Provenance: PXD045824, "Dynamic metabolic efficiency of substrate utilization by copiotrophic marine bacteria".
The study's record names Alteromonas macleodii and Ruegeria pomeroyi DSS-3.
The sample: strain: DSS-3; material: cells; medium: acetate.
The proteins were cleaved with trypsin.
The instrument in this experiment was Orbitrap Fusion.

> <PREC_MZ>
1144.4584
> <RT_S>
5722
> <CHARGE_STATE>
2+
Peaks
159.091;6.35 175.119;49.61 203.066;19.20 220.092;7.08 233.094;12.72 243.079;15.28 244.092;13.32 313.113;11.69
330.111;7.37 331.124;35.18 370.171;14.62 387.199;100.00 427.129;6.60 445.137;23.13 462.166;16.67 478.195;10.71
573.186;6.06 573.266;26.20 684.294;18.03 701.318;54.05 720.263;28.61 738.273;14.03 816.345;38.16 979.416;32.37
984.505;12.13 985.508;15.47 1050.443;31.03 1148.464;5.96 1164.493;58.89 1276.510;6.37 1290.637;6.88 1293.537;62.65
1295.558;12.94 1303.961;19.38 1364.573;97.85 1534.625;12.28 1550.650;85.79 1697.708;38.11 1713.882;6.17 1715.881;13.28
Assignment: EMSDQFWAENAYDQGEPDR (0.99)
Modified residues: none
Mass error: -4.4 ppm
Cleavages seen: 12 of 18
From protein: Saccharopine dehydrogenase, putative (SPO3309, Q5LNA3)
Species: Ruegeria pomeroyi
Measured neutral mass: 2286.902 Da
Stretches of unproven order: E1-Q5, G15-E16, P17-D18
Annotated peaks: y1 at 175.12 | y3 at 387.20 | y5 at 573.27 | y6 at 701.32 | y7 at 816.35 | y8 at 979.42 | y9 at 1050.44 | y10 at 1164.49 | y11 at 1293.54 | y12 at 1364.57 | y13 at 1550.65 | y14 at 1697.71 | b6 at 738.27 | y3-NH3 at 370.17 | y6-NH3 at 684.29 | y11-NH3 at 1276.51 | b2-H2O at 243.08 | b3-H2O at 330.11 | b4-H2O at 445.14 | b6-H2O at 720.26 | a2 at 233.09 | internal SD at 203.07 | internal DQ at 244.09 | internal SDQ-H2O at 313.11 | internal SDQ at 331.12 | internal MSDQ at 462.17 | internal SDQF at 478.20 | imm. W at 159.09